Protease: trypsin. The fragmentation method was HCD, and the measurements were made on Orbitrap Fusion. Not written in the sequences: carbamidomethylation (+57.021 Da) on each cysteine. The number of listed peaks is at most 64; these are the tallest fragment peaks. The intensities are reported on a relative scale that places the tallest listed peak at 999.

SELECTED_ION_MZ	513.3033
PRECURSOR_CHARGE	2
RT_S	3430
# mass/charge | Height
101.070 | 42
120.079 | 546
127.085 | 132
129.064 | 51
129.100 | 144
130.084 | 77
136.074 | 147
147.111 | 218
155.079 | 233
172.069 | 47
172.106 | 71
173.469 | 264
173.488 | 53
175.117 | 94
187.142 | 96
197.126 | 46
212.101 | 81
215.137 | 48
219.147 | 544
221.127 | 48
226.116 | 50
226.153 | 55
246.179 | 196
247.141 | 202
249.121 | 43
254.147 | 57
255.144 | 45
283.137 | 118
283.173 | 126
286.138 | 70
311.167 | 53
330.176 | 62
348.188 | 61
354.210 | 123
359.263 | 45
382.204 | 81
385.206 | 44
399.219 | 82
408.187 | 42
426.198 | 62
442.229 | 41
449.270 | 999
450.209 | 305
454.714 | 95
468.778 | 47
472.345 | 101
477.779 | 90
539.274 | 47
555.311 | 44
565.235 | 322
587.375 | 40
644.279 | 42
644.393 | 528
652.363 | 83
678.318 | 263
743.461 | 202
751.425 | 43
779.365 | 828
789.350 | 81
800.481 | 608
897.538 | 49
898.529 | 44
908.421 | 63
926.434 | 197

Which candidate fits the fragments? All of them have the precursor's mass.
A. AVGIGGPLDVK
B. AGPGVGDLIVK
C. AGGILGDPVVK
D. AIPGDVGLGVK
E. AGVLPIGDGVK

AGPGVGDLIVK, candidate B.

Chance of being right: 0.99
Ion assignments: {"101.07": "a2", "129.06": "b2", "129.10": "y1-H2O", "130.08": "y1-NH3", "147.11": "y1", "212.10": "int GPG", "226.12": "b3", "246.18": "y2", "254.15": "int PGV", "255.14": "a4", "283.14": "b4", "286.14": "int GDL", "311.17": "int GPGV", "354.21": "a5", "359.26": "y3", "382.20": "b5", "385.21": "int VGDL", "399.22": "int GDLI", "449.27": "y9(2+)", "468.78": "y10-H2O(2+)", "472.35": "y4", "477.78": "y10(2+)", "539.27": "int PGVGDL", "587.38": "y5", "644.39": "y6", "743.46": "y7", "800.48": "y8", "897.54": "y9"}
Probably co-isolated: VFTLDSGMR, 2+, precursor 513.26. Ions: y1 175.12, b2 247.14, b3 348.19, y4 450.21, y5 565.24, y6 678.32, y7 779.37, y8 926.43